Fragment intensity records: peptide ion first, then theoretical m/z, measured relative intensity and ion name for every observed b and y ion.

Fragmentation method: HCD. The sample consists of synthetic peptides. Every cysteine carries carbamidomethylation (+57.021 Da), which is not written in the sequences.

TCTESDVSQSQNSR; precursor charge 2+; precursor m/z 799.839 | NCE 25
175.119 5 y1+
262.086 53 b2+
262.151 9 y2+
363.133 15 b3+
376.194 15 y3+
492.176 18 b4+
504.252 12 y4+
554.255 1 y10++
579.208 5 b5+
591.284 40 y5+
669.300 10 y12++
694.235 19 b6+
719.343 23 y6+
749.315 6 y13++
793.303 22 b7+
806.375 100 y7+
880.335 5 b8+
905.444 25 y8+
1008.394 7 b9+
1020.470 25 y9+
1095.426 3 b10+
1107.503 45 y10+
1223.484 2 b11+
1236.545 23 y11+
1337.593 52 y12+
1424.559 2 b13+

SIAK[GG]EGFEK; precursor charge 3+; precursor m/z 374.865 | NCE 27
147.113 26 y1+
201.123 35 b2+
257.653 1 b4++
272.160 2 b3+
276.155 15 y2+
423.224 10 y3+
424.219 12 b7++
426.217 18 y6++
461.735 37 y7++
480.245 43 y4+
518.277 1 y8++
609.288 100 y5+
851.426 9 y6+
922.463 3 y7+

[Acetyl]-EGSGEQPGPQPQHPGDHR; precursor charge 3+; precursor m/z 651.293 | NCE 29
175.119 4 y1+
229.082 5 b2+
312.178 36 y2+
316.114 7 b3+
359.673 1 y6++
373.135 5 b4+
472.228 14 y8++
484.226 1 y4+
502.178 7 b5+
581.279 12 y5+
584.784 8 y10++
613.295 12 y11++
661.821 100 y12++
718.338 6 y6+
725.850 3 y13++
790.372 2 y14++
818.882 10 y15++
846.397 1 y7+
862.398 2 y16++
890.909 7 y17++
943.449 12 y8+

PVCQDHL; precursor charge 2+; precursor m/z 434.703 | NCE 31
197.128 36 b2+
269.161 51 y2+
357.159 8 b3+
369.155 13 b6++
384.188 26 y3+
512.246 7 y4+
600.245 16 b5+
672.277 100 y5+
771.345 73 y6+

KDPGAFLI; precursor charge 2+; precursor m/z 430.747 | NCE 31
132.102 100 y1+
244.129 12 b2+
245.186 27 y2+
469.241 26 b5+
616.309 79 b6+
729.393 23 b7+

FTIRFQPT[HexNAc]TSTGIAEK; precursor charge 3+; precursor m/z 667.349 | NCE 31
147.113 39 y1+
249.123 9 b2+
276.155 30 y2+
347.193 66 y3+
397.221 11 b6++
460.277 11 y4+
517.298 30 y5+
518.309 22 b4+
618.346 20 y6+
665.377 14 b5+
705.378 30 y7+
793.436 100 b6+
806.425 34 y8+
890.488 68 b7+

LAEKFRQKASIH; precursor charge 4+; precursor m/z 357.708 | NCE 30
156.077 100 y1+
185.128 4 b2+
269.161 6 y2+
329.523 1 y8+++
356.193 10 y3+
372.221 13 y9+++
415.235 13 y10+++
420.246 7 y7++
427.230 18 y4+
438.914 59 y11+++
442.266 6 b4+
493.780 38 y8++
555.325 2 y5+
557.828 52 y9++
580.333 6 b10++
589.334 3 b5+
622.349 14 y10++
683.383 1 y6+

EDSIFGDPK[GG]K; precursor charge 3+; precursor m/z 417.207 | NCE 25
147.113 5 y1+
243.655 41 y3++
245.077 6 b2+
301.169 11 y4++
329.680 10 y5++
332.109 10 b3+
389.251 7 y2+
403.214 69 y6++
445.193 9 b4+
459.756 4 y7++
486.303 100 y3+
503.272 1 y8++
592.261 2 b5+
601.330 28 y4+
658.352 44 y5+
805.420 22 y6+

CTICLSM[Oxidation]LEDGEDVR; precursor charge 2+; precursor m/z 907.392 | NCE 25
175.119 12 y1+
262.086 27 b2+
274.187 23 y2+
375.170 31 b3+
389.214 8 y3+
535.200 23 b4+
575.278 27 y5+
648.284 12 b5+
690.305 27 y6+
720.311 19 y12++
735.316 4 b6+
776.853 15 y13++
819.348 35 y7+
932.432 31 y8+
1079.467 27 y9+
1166.499 100 y10+
1279.583 38 y11+
1439.614 73 y12+
1552.698 19 y13+

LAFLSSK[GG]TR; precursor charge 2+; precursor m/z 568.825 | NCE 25
175.119 3 y1+
185.128 20 b2+
276.167 6 y2+
332.197 39 b3+
346.688 2 y5++
403.230 5 y6++
445.281 7 b4+
476.764 43 y7++
512.283 11 y8++
518.305 7 y3+
532.313 3 b5+
605.337 24 y4+
692.369 100 y5+
805.453 40 y6+
861.483 2 b7+
952.521 33 y7+
1023.558 7 y8+

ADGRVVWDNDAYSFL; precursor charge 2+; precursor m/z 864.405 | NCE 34
132.102 10 y1+
187.071 8 b2+
279.170 67 y2+
366.202 6 y3+
392.709 4 b7++
400.194 22 b4+
450.222 5 b8++
499.262 22 b5+
507.244 6 b9++
564.757 25 b10++
598.331 81 b6+
600.276 8 b11++
725.323 3 b13++
784.410 32 b7+
899.437 57 b8+
1013.480 24 b9+
1128.507 100 b10+
1199.544 65 b11+
1362.607 23 b12+
1449.639 15 b13+